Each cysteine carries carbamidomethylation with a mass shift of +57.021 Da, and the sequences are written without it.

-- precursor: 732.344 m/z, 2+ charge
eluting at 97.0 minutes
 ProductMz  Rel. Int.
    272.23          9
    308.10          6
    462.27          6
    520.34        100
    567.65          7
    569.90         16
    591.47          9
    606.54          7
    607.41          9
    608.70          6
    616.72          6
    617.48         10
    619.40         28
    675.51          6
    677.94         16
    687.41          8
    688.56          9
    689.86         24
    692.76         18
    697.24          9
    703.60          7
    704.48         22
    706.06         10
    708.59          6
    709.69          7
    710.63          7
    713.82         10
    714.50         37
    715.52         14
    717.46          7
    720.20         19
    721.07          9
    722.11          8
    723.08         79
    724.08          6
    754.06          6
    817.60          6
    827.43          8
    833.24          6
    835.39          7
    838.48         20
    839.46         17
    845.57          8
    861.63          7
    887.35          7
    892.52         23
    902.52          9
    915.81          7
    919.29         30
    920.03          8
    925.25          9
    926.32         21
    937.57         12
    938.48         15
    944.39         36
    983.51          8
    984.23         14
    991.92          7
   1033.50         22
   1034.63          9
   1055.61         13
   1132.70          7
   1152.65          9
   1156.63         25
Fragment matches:
| m/z | ion |
|---|---|
| 308.10 | b2 |
| 520.34 | y4 |
| 619.40 | y5 |
| 714.50 | y6-H2O |
| 715.52 | y6-H2O iso1 |
| 723.08 | prec-H2O^2+ |
| 827.43 | b6-H2O |
| 892.52 | y7 |
| 944.39 | b7 |
| 1055.61 | y8 |
| 1156.63 | y9 |
Candidates, best first:
1. FCTYCIVPFTR	0.99
Backbone bonds with an ion: 5 of 10; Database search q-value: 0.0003; Protein's organism: Staphylococcus aureus

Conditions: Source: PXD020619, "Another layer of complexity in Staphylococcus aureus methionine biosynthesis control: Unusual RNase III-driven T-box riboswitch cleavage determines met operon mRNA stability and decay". Source organism: Staphylococcus aureus subsp. aureus str. Newman. Sample conditions: strain: Newman; material: cells; medium: chemically defined medium without methionine; treatment: methionine addition after methionine deprivation; dose: 10 mM methionine; time: 60 min after methionine addition; method: Orbitrap Elite, label-free. Cleavage enzyme: trypsin. The data were collected using CID fragmentation. Fragments were measured at unit resolution, so match them within 0.5 m/z.